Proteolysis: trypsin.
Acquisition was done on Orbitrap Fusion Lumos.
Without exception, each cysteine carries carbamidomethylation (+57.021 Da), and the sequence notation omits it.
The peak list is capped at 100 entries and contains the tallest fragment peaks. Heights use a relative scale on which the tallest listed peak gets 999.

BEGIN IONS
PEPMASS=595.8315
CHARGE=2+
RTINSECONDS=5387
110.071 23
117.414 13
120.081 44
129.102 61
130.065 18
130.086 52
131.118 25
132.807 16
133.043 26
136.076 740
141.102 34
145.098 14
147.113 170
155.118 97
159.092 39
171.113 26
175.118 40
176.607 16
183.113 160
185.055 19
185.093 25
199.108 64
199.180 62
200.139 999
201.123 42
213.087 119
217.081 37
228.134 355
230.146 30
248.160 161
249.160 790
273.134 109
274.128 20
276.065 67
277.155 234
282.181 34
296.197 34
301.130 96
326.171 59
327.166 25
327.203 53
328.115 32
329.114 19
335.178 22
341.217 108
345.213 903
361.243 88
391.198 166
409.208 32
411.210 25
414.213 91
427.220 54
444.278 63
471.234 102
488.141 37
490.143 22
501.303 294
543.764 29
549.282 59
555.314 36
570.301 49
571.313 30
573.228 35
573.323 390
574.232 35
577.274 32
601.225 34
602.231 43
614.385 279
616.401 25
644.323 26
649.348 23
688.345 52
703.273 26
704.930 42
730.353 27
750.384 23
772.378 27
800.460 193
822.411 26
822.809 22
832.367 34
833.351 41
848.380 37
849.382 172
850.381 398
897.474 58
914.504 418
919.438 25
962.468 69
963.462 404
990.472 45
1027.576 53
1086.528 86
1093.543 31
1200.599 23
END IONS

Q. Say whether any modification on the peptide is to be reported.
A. No modifications to list.

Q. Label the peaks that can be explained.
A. y1 at 147.113; y2 at 248.160; y3 at 345.213; y4 at 444.278; y5 at 501.303; y6 at 614.385; y7 at 800.460; y8 at 914.504; y9 at 1027.576; b2 at 277.155; b3 at 391.198; b4 at 577.274; y1-H2O at 129.102; y1-NH3 at 130.086; y2-H2O at 230.146; y3-H2O at 327.203; y8-NH3 at 897.474; b6-NH3 at 730.353; a2 at 249.160; a4 at 549.282; internal-IG at 171.113; internal-PT at 199.108; internal-LN-CO at 200.139; internal-LN at 228.134; internal-NW-CO at 273.134; internal-NW at 301.130; internal-LNW at 414.213; internal-NWIG at 471.234; Imm-Y at 136.076; Imm-W at 159.092

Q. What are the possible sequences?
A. YLNWIGVPTK [0.99]

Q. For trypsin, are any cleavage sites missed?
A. The peptide contains none.

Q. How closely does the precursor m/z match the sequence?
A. The mass error is -0.9 ppm, as the calculated m/z is 595.8320.

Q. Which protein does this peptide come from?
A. 6-phosphofructo-2-kinase/fructose-2,6-bisphosphatase 2 (PFKFB2, O60825), residues 61 to 70 (shared; other genes: 1).